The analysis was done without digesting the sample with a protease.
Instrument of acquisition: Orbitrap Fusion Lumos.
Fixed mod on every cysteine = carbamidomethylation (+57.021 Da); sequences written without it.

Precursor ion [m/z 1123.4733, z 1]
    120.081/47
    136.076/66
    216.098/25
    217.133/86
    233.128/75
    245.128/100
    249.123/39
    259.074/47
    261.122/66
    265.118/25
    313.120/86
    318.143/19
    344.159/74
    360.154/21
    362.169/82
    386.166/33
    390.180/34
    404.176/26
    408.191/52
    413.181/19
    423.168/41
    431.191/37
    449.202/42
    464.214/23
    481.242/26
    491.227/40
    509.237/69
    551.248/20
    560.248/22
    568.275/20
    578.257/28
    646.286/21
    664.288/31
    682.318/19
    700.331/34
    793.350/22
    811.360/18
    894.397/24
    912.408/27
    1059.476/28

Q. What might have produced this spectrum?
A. FPYTSSQM[+15.9949]F, 0.99

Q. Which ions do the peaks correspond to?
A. immonium F 120.081, immonium Y 136.076, a2 217.133, b2 245.128, y2-CH4SO 249.123, y2 313.120, PYT-H2O internal 344.159, PYT internal 362.169, TSSQ internal 404.176, b3 408.191, y3-H2O 423.168, PYTS internal 449.202, y4-CH4SO 464.214, a4 481.242, b4-H2O 491.227, b4 509.237, y5-CH4SO 551.248, b5-H2O 578.257, PYTSSQ internal 664.288, b7-H2O 793.350, b7 811.360, b8-CH4SO 894.397, y8-CH4SO 912.408, parent-CH4SO 1059.476